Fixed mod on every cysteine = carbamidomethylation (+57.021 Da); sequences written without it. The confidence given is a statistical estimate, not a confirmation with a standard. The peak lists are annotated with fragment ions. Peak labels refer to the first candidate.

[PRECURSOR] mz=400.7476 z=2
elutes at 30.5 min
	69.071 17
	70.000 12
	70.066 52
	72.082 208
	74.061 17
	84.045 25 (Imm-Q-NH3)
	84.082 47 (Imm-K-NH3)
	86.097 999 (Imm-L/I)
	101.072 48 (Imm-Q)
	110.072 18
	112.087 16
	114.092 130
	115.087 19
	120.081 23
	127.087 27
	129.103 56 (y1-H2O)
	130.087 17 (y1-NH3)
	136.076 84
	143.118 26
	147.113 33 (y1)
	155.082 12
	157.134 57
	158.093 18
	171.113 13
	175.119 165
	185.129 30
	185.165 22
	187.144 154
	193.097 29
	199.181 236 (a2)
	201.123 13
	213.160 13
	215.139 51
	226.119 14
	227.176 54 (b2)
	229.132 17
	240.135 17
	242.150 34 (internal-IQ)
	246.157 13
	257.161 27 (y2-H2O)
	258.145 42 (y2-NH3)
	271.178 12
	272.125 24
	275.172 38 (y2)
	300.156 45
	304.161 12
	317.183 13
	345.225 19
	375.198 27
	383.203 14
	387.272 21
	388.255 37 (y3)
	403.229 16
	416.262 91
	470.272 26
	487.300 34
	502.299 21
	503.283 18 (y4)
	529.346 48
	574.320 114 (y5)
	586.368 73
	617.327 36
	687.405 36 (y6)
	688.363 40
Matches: {"LLADIQK": "95%"}
Mods: none | Chemical formula: C36H65N9O11 | Theoretical neutral mass: 799.4804 Da | Mass error: +0.4 ppm | Bonds covered: 6 of 6 | Species: Moorella thermoacetica | Precursor neutral mass: 799.481 Da
Probable co-eluting peptide: IADDVLR [z=2] - y1 175.119, b2 185.129, b3 300.156, y3 387.272, y4 502.299, y5 617.327, y6 688.363

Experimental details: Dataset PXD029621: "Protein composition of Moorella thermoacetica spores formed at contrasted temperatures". Taxon: Moorella thermoacetica ATCC 39073. Experimental condition: strain: ATCC 39073; material: spores; treatment: sporulation at 55 °C; medium: meat liver agar; extract: total spore protein extract. Enzyme: trypsin. The fragmentation method was HCD, and the measurements were made on Exactive Plus.